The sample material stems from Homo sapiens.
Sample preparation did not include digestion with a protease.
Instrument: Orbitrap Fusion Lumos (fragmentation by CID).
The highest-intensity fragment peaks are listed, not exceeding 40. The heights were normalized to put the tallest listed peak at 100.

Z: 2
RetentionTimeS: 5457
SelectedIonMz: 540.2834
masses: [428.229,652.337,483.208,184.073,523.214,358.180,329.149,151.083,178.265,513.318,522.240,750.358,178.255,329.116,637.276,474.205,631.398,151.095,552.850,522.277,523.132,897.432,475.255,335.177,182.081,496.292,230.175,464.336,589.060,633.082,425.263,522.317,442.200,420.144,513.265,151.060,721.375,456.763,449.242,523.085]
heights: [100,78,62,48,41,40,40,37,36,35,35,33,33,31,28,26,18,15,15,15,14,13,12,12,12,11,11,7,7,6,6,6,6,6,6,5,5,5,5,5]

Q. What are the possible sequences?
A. GWAIIPLM(+15.99)Y (confidence 0.99)

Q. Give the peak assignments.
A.
ion	m/z
y1	182.08
y2	329.12
int. PLM(+15.99)	358.18
b4	428.23
y3	442.20
y4-CH4SO	475.26
y5	652.34

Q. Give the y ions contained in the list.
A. y1, y2, y3 and y5.

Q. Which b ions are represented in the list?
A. b4.

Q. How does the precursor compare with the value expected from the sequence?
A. The deviation from the calculated m/z of 540.2833 is +0.1 ppm.

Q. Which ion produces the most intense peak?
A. The ion b4 accounts for m/z 428.229: the first 4 residues (GWAI), charge 1+.